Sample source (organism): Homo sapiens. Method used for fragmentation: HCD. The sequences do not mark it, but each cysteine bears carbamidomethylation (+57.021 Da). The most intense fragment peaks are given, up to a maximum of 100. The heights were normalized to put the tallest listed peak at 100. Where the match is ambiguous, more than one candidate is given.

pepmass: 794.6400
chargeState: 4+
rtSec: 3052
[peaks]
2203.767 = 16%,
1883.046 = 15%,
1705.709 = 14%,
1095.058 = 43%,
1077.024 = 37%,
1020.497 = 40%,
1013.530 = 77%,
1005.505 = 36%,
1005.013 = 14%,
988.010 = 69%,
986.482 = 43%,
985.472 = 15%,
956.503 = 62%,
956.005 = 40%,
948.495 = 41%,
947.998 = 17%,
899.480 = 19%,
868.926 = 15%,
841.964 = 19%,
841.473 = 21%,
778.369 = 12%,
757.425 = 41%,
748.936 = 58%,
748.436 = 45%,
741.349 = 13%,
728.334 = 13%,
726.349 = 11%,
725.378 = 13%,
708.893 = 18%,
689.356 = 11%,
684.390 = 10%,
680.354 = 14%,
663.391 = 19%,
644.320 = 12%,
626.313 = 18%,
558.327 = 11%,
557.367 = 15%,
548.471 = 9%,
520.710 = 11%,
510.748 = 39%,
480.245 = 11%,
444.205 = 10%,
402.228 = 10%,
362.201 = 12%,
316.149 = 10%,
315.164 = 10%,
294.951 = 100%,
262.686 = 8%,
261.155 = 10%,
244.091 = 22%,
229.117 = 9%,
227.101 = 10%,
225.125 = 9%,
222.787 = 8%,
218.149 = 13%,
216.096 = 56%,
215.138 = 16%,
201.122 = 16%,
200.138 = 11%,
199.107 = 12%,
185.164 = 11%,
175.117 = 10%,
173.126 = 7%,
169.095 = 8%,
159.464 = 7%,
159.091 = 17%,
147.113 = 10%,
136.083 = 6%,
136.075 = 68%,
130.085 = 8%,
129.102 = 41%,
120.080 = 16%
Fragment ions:
  147.113 y1 +K
  261.155 y2 +N
  362.201 y3 +T
  663.391 y11++
  748.436 y13++ +GI
  841.473 y15++ +GE
  956.005 y17++ +DN
  1013.530 y18++ +D
  1095.058 y19++ +Y
  216.096 b2 +TN
  315.164 b3 +V
  444.205 b4 +E
  644.320 b6 +SL
  129.102 y1-H2O
  130.085 y1-NH3
  1005.013 y18-NH3++
  626.313 b6-H2O
  725.378 b7-H2O
  244.091 int. GEG
  316.149 int. VES
  120.080 imm. F
  136.075 imm. Y
  748.936 y13++ isotope
  956.503 y17++ isotope
Match: TNVESLVN(deam)EYDDNGEGIILFRPSHLTNK (0.55); else TNVESLVNEYDDNGEGIILFRPSHLTNK at M+1 (0.30); else TNVESLVNEYDDN(deam)GEGIILFRPSHLTNK (0.05)
Source protein: Protein disulfide-isomerase A3 (PDIA3, P30101); Neutral mass: 3174.531 Da